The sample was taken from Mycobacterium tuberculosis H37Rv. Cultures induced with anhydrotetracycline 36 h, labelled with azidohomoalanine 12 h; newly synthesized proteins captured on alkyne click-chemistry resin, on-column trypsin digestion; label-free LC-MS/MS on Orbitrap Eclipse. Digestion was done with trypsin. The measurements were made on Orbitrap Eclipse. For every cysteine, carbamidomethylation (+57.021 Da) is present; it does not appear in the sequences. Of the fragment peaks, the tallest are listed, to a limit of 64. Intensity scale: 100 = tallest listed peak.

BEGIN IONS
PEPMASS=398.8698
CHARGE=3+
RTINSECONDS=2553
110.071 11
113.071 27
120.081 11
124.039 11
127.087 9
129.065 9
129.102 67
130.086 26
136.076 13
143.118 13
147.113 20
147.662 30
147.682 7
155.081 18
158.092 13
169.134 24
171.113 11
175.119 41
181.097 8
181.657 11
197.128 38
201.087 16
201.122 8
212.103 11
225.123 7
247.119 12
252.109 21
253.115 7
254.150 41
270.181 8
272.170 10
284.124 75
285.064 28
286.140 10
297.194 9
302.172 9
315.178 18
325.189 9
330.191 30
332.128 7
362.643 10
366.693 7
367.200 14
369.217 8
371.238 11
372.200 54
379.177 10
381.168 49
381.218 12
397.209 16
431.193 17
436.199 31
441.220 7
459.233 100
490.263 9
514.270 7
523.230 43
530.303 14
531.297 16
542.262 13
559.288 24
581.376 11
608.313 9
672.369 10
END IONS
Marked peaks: y1 +R at 175.119 | y3 +GM(ox) at 379.177 | y4 +G at 436.199 | y5 +S at 523.230 | b5 at 559.288 | b6 +I at 672.369 | y1-NH3 at 158.092 | y3-CH4SO at 315.178 | y4-CH4SO at 372.200 | y5-CH4SO at 459.233 | y5-H2O^2 at 253.115 | b5-NH3 at 542.262 | a5 at 531.297 | imm F at 120.081
Candidate peptides:
- KFPGEISGGM(ox)R 99%
Modified residues: oxidation on M10
Elemental formula: C51H83N15O16S
Precursor error: +1.1 ppm
Intensity explained: 31%
Cleavages seen: 5 of 10
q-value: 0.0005
Species: Mycobacterium tuberculosis
Measured neutral mass: 1193.588 Da